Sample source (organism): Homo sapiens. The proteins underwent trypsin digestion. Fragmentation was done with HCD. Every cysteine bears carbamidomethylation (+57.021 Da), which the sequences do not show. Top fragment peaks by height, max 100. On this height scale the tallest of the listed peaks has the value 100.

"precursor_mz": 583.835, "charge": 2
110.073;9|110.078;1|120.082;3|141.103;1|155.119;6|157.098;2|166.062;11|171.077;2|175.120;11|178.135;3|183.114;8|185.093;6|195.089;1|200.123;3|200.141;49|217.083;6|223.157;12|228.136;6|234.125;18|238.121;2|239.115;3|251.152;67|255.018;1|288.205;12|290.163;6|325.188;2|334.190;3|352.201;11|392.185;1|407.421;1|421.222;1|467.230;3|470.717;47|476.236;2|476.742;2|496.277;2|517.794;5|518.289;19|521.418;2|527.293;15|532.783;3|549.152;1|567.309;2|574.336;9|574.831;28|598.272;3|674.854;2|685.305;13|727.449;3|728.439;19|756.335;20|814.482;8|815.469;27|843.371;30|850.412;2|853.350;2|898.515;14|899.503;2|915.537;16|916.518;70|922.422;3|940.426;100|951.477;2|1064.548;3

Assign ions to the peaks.
- 175.120: y1 +R
- 288.205: y2 +I
- 728.439: y6
- 815.469: y7 +S
- 916.518: y8 +T
- 527.293: y9++ +H
- 251.152: b2 +LH
- 352.201: b3 +T
- 325.188: b6++ +SPL
- 898.515: y8-H2O
- 334.190: b3-H2O
- 421.222: b4-H2O
- 223.157: a2
- 574.831: p-H2O++
- 157.098: int. SP-CO
- 185.093: int. SP
- 239.115: int. HT
- 110.073: immonium H

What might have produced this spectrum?
LHTSPLTQ[Deamidated]IR
Chance of being right: 0.99

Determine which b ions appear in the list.
b2, b3 and b6.